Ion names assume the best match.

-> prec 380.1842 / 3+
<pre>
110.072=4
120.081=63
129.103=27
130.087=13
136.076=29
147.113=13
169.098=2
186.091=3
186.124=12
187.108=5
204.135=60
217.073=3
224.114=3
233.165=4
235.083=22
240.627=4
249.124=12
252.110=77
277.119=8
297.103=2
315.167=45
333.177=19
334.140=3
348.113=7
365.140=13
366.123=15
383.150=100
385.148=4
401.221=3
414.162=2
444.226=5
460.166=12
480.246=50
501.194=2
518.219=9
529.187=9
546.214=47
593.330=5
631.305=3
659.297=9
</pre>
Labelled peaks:
ion	m/z
y(1) +K	147.113
y(2) +G	204.135
y(3) +E	333.177
y(4) +F	480.246
y(4)++	240.627
y(5) +L	593.330
y(7)++ +MY	444.226
b(2) +NH	252.110
b(3) +M	383.150
b(4) +Y	546.214
b(5) +L	659.297
y(1)-H2O	129.103
y(1)-NH3	130.087
y(2)-H2O	186.124
y(2)-NH3	187.108
y(3)-H2O	315.167
b(2)-NH3	235.083
b(3)-H2O	365.140
b(3)-NH3	366.123
b(4)-NH3	529.187
a(2)	224.114
a(4)	518.219
a(5)	631.305
int FE-CO	249.124
int FE	277.119
int FEG	334.140
Imm-H	110.072
Imm-F	120.081
Imm-Y	136.076
Suggested sequence: NHMYLFEGK [99%]
Modified residues: none | Molecular formula: C52H75N13O14S | Cleavages seen: 7 of 8 | Protein match: Chromodomain-helicase-DNA-binding protein 1-like (CHD1L, Q86WJ1) | Organism: Homo sapiens | Observed mass: 1137.531 Da | Residues whose order the peaks leave open: N1-H2

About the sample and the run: The sample derives from Homo sapiens. Digest: trypsin. Fragmentation technique: HCD.